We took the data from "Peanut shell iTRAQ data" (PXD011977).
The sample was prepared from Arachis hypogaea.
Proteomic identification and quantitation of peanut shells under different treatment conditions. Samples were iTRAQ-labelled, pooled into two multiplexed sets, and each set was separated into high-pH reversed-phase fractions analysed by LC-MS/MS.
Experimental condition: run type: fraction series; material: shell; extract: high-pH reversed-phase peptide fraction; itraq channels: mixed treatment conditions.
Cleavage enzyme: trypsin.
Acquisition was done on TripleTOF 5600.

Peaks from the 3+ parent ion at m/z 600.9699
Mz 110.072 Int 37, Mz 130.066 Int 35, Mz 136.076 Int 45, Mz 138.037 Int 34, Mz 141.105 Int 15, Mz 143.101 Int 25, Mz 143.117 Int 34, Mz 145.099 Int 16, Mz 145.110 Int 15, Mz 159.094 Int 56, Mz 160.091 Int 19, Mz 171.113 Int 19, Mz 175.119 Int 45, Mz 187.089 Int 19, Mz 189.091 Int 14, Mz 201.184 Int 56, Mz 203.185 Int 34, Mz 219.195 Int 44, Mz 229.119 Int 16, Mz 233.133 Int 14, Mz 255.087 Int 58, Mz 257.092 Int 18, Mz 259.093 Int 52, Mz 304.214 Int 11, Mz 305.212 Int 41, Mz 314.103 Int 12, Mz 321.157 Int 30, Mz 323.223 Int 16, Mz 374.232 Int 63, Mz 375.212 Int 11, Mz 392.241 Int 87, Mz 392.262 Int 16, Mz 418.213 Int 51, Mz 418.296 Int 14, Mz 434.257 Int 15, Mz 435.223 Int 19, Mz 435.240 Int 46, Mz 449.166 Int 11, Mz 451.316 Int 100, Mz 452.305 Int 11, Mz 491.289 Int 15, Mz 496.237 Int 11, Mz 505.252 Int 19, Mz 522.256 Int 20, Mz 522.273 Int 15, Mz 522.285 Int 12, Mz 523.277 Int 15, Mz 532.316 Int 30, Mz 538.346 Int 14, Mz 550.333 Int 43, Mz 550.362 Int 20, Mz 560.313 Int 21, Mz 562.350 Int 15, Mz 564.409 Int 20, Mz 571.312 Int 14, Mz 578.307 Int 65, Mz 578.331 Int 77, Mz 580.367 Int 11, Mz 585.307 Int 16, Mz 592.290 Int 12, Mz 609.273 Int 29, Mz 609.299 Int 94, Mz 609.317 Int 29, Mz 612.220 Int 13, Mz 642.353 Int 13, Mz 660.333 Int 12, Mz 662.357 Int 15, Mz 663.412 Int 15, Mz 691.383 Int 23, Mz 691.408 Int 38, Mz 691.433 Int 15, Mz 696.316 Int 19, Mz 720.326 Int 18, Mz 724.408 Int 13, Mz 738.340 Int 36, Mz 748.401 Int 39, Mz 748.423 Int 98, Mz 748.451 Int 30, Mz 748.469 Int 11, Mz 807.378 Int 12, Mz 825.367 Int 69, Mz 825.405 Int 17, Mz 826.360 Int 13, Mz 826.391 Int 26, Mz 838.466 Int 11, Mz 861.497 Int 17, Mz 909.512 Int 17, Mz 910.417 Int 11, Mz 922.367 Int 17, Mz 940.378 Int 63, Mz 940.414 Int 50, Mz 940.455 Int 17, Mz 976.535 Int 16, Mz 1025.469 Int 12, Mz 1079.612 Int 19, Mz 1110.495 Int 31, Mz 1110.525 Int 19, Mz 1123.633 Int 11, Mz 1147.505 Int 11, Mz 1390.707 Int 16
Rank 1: (itraq8)-SWLGLDSESSPYR [high, 99%]
Chemical formula: C73[13C]7H121N20[15N]O26
Protein: Uncharacterized protein (Ahy_B06g079855, A0A444YGD3)
Residues: 417-429
Residues the ladder does not order: P11-Y12
Matched peaks: 748.423 is b(4), 609.299 is y(5), 392.241 is b(1), 578.331 is b(2), 825.367 is y(7), 159.094 is W immonium, 418.213 is y(3)-NH3, 940.414 is y(8), 435.240 is y(3), 136.076 is Y immonium, 175.119 is y(1), 550.333 is a(2), 305.212 is cleaved tag, 691.408 is b(3), 738.340 is y(6), 1110.495 is y(10), 321.157 is y(2)-NH3, 560.313 is b(2)-H2O, 720.326 is y(6)-H2O, 861.497 is b(5), 976.535 is b(6), 663.412 is a(3), 522.273 is y(4), 807.378 is y(7)-H2O